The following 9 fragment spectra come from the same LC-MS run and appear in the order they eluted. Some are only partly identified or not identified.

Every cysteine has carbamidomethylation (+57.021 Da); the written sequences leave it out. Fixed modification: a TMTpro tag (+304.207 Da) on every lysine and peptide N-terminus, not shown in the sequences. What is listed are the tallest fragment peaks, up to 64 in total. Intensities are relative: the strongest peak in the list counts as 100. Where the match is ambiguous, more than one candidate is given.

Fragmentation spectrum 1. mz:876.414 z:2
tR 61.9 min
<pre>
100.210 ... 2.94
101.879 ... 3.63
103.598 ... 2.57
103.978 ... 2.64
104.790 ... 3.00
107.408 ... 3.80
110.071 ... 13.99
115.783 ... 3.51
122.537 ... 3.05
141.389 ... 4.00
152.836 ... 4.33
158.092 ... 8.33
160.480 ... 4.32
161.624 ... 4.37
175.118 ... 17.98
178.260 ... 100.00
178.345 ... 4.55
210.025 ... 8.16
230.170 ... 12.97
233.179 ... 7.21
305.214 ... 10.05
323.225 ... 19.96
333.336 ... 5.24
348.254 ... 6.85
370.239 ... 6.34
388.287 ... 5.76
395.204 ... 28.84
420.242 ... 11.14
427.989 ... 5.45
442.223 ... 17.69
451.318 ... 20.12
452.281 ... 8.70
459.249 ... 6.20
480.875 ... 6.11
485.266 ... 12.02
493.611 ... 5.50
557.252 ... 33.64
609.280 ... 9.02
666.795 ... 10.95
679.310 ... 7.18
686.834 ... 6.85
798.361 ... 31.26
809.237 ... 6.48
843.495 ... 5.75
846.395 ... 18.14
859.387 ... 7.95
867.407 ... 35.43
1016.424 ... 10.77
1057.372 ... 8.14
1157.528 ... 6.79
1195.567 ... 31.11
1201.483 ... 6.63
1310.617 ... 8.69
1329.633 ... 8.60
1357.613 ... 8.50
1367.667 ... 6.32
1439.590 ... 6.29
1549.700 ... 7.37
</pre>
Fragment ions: 867.41 is p-H2O 2+, 557.25 is b2, 1195.57 is y10, 395.20 is y3, 175.12 is y1, 442.22 is b1, 1016.42 is b6, 305.21 is cleaved tag, 1310.62 is y11, 1357.61 is b9, 158.09 is y1-NH3
Proposed peptides:
- DDGSWEVIEGYR + a sodium ion in place of a proton (+21.982 Da) (site open) 40%

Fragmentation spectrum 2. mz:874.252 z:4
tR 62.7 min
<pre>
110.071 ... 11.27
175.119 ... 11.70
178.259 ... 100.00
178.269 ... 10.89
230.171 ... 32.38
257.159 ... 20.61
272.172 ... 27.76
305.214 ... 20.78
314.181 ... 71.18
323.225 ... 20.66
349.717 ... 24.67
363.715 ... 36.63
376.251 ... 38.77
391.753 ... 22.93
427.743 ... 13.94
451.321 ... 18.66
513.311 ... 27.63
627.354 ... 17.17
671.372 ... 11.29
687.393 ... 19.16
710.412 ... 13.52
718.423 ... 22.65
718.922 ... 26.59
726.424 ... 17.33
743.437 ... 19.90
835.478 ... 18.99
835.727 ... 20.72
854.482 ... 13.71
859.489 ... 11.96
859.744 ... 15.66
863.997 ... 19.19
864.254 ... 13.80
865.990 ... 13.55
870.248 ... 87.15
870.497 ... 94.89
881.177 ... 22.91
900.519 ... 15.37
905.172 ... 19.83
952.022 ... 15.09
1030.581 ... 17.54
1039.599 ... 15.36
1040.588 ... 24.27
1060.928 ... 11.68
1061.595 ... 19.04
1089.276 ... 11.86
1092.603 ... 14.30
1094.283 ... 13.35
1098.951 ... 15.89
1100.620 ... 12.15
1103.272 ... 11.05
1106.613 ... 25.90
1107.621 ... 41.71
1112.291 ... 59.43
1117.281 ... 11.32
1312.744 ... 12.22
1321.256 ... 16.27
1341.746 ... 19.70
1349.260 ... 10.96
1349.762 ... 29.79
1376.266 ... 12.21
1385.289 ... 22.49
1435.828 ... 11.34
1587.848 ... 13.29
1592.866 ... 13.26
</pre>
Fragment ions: 314.18 is b3 2+, 376.25 is b1, 363.72 is b4 2+, 1349.76 is y22 2+ isotope, 272.17 is y2, 513.31 is b2, 718.92 is y12 2+ isotope, 391.75 is y6 2+, 718.42 is y12 2+, 305.21 is cleaved tag, 257.16 is b2 2+, 726.42 is b4, 627.35 is b3, 1039.60 is y8, 427.74 is b6 2+, 854.48 is b6, 1376.27 is y23-NH3 2+, 175.12 is y1, 1435.83 is y12, 110.07 is immonium H, 1349.26 is y22 2+
Proposed peptides:
- AHNVAGPGGPIVTKEPVTVQEILQRPR and a sodium ion in place of a proton (+21.982 Da), position not fixed by the fragments 40%

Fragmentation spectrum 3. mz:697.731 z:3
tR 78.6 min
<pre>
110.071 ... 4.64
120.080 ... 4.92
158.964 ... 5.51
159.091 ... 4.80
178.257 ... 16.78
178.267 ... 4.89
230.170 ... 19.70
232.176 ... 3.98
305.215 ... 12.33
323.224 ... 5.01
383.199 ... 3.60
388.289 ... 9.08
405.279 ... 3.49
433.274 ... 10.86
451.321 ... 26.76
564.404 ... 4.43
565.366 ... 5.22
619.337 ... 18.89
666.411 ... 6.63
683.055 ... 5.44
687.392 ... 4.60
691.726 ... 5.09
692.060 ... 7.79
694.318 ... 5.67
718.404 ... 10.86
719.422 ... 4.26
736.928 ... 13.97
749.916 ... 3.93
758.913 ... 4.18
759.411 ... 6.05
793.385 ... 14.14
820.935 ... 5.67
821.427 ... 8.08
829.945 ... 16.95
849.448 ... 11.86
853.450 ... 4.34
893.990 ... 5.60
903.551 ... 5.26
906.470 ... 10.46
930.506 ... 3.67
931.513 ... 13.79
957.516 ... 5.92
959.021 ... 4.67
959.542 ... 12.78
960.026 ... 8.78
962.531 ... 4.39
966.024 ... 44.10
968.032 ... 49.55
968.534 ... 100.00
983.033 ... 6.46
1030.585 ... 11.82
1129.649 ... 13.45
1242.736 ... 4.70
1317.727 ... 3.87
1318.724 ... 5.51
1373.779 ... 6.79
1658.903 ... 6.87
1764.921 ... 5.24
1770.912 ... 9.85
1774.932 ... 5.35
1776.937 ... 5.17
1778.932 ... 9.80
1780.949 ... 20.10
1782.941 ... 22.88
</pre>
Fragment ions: none made
Proposed peptides: no confident match

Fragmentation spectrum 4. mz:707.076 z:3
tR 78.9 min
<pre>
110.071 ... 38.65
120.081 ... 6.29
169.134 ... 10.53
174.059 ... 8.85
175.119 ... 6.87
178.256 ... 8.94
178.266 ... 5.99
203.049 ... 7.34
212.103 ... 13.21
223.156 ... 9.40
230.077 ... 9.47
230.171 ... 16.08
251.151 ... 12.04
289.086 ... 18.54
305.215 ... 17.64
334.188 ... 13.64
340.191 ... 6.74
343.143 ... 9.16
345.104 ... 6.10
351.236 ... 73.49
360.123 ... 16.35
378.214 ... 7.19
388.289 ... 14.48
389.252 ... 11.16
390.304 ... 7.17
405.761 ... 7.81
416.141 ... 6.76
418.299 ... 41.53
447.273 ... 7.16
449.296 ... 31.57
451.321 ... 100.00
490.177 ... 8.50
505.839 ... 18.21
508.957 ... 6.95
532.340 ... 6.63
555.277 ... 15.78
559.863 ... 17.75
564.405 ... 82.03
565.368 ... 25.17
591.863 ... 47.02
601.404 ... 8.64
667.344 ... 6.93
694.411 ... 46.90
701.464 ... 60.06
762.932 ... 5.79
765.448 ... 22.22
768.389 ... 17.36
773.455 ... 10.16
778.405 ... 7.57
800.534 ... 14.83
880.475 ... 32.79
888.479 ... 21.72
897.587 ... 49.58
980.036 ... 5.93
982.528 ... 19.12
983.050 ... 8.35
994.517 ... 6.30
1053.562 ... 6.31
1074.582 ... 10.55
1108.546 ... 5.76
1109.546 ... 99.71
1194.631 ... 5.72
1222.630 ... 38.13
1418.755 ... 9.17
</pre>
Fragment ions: 451.32 is y1, 1109.55 is b7, 564.41 is y2, 351.24 is y3 2+, 701.46 is y3, 897.59 is y5, 694.41 is b3, 418.30 is b1, 110.07 is immonium H, 1222.63 is b8, 880.48 is b5, 449.30 is y5 2+, 565.37 is b2, 765.45 is b4, 505.84 is y6 2+, 305.22 is cleaved tag, 800.53 is y4, 334.19 is internal PVH, 251.15 is internal HL, 230.08 is internal DN, 223.16 is internal HL-CO, 1418.76 is b10, 778.41 is b11 2+, 390.30 is a1, 447.27 is internal LPVH, 416.14 is internal ADND, 994.52 is b6, 120.08 is immonium F, 345.10 is internal DND, 1194.63 is a8
Proposed peptides:
- LFQ(deam)ADNDLPVHLK 99%

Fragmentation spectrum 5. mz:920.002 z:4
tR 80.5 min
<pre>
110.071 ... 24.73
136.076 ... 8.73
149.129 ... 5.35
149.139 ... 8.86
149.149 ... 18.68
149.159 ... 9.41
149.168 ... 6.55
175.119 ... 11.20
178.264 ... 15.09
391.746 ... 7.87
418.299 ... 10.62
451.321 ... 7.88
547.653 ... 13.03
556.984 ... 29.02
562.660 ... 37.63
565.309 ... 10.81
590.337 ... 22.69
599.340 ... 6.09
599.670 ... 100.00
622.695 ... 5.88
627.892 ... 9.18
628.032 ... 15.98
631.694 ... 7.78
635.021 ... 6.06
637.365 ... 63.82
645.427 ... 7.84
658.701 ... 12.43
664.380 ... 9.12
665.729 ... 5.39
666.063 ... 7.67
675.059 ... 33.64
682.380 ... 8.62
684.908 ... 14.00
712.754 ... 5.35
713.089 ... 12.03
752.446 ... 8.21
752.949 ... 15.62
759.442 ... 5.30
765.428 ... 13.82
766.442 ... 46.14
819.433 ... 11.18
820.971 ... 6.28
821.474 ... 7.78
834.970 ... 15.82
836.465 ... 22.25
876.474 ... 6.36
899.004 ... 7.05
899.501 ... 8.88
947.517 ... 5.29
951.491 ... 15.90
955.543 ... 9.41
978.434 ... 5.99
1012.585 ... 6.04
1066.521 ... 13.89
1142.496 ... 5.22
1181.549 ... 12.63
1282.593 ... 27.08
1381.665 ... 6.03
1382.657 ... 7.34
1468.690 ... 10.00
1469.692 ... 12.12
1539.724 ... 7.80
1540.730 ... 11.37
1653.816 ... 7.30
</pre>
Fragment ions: 599.67 is b10 3+, 637.37 is b11 3+, 766.44 is b8 2+, 675.06 is b12 3+, 556.98 is b9 3+, 1282.59 is y11, 110.07 is immonium H, 836.47 is y7, 951.49 is y8, 834.97 is b9 2+, 684.91 is b7 2+, 1066.52 is y9, 765.43 is y6, 1181.55 is y10, 1469.69 is y13 isotope, 713.09 is b13 3+ isotope, 1540.73 is y14 isotope, 175.12 is y1, 819.43 is y7-NH3, 565.31 is y4, 418.30 is b1, 1468.69 is y13, 955.54 is b11 2+, 627.89 is b5 2+, 664.38 is y5, 899.50 is b10 2+ isotope, 136.08 is immonium Y, 1539.72 is y14, 1382.66 is y12 isotope, 899.00 is b10 2+, 1381.67 is y12, 712.75 is b13 3+
Proposed peptides:
- IQEFKGGYHQLIIASVTDDDATVYQVR via the M+2 peak 99%

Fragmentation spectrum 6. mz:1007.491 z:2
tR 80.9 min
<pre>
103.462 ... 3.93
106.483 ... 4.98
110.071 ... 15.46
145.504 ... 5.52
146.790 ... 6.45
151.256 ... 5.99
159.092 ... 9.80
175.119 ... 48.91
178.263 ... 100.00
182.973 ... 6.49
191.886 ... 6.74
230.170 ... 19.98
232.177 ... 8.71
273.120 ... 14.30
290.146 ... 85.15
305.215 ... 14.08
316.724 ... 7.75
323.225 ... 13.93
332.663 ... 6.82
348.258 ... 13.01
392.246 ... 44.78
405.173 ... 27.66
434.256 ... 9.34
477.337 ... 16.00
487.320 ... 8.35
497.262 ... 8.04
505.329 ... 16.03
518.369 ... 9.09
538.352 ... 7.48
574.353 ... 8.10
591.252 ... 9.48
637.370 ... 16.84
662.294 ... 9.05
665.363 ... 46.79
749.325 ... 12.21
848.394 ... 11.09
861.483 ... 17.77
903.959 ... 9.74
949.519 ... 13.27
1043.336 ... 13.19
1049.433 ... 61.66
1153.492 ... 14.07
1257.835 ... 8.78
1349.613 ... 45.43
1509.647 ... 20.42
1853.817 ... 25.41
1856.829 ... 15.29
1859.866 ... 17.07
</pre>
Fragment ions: 290.15 is y2, 1049.43 is y8-NH3, 175.12 is y1, 665.36 is b3, 1349.61 is y11, 392.25 is b1, 405.17 is y3, 1509.65 is y12, 861.48 is b5, 637.37 is a3, 505.33 is b2, 477.34 is a2, 273.12 is y2-NH3, 305.22 is cleaved tag, 1153.49 is y9, 749.33 is y6, 848.39 is y7, 159.09 is immonium W, 591.25 is y4, 662.29 is y5, 487.32 is b2-H2O
Proposed peptides:
- SLCPVSW(diox)VSAWDDR 90%

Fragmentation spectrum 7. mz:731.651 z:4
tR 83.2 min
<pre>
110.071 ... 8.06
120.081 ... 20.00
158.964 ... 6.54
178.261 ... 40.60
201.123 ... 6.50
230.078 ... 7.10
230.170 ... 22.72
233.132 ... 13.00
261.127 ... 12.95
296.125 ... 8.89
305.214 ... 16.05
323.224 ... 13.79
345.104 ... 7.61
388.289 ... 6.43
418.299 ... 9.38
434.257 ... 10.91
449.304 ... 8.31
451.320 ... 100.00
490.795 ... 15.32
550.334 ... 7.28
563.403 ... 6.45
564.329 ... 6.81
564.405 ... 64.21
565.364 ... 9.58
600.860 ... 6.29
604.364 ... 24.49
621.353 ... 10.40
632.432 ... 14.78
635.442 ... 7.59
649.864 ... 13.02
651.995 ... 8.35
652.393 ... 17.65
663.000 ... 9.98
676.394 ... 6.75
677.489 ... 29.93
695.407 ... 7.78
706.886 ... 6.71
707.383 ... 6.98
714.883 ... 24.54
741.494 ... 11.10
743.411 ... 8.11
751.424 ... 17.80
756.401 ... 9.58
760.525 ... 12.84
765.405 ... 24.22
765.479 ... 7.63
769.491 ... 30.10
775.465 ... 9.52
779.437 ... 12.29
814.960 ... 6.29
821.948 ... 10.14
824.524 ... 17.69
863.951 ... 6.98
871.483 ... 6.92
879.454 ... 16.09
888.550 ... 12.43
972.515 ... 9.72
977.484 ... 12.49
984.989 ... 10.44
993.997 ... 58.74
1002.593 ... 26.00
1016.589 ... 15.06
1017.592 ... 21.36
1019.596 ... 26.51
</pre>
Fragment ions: none made
Proposed peptides: no peptide assigned

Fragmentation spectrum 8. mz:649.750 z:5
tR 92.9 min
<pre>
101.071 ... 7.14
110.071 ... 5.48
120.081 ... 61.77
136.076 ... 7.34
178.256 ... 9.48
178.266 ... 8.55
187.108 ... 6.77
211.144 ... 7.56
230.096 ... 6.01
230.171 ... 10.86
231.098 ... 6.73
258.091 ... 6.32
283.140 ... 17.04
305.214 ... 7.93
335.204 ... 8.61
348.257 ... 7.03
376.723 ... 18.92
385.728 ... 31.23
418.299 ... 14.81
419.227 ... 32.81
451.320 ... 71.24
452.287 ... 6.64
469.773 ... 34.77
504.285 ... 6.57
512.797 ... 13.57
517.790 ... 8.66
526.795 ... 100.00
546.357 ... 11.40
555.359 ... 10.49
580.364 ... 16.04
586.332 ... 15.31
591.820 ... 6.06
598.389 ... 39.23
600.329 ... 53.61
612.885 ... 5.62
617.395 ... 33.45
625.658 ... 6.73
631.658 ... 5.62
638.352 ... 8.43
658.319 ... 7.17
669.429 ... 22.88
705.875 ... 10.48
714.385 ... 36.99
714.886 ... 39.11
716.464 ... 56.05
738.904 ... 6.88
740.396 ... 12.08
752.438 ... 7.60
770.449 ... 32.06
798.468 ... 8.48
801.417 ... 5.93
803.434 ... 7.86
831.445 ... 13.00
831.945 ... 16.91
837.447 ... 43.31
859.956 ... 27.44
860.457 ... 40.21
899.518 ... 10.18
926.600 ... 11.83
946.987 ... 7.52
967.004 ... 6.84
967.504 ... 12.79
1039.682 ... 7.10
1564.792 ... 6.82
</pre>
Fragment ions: none made
Proposed peptides: no reliable match

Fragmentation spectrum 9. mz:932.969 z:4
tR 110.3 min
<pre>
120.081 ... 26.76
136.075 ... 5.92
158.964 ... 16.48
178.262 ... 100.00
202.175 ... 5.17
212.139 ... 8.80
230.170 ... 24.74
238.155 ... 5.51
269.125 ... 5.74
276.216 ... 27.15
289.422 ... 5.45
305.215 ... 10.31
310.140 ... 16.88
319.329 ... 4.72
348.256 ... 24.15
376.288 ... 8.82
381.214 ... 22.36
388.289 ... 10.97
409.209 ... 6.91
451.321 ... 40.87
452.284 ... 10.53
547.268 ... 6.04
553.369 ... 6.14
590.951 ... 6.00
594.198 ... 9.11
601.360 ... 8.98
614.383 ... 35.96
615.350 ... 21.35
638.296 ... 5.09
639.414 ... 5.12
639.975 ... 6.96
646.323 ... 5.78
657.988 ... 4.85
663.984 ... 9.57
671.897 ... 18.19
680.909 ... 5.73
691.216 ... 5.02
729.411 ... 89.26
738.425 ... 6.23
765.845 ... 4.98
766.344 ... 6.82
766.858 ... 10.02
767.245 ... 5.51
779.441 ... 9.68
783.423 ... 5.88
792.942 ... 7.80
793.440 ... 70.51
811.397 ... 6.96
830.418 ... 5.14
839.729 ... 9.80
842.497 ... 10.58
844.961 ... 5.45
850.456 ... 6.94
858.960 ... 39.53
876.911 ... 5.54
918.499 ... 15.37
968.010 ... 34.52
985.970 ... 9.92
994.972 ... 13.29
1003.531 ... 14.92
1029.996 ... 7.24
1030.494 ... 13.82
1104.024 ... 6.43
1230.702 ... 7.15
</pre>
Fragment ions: 729.41 is y3, 451.32 is y1, 614.38 is y2, 120.08 is immonium F, 615.35 is b5 2+, 671.90 is b6 2+, 310.14 is internal PPD, 1030.49 is b12 2+, 994.97 is b11 2+, 842.50 is y4, 452.28 is b1, 305.22 is cleaved tag, 985.97 is b11-H2O 2+, 409.21 is internal PPDV, 1104.02 is b13 2+, 136.08 is immonium Y, 876.91 is b9-H2O 2+
Proposed peptides:
- FSKEEIDQM(ox)FAAFPPDVTGNLDYK plus a calcium ion in place of two protons (+37.947 Da), site not determined 40%

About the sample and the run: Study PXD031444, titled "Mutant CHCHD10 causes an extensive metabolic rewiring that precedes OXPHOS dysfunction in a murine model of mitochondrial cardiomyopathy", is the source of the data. Derived from Mus musculus. Sample details: material: heart. The sample was digested using trypsin. Recorded with HCD fragmentation (instrument: Orbitrap Fusion Lumos).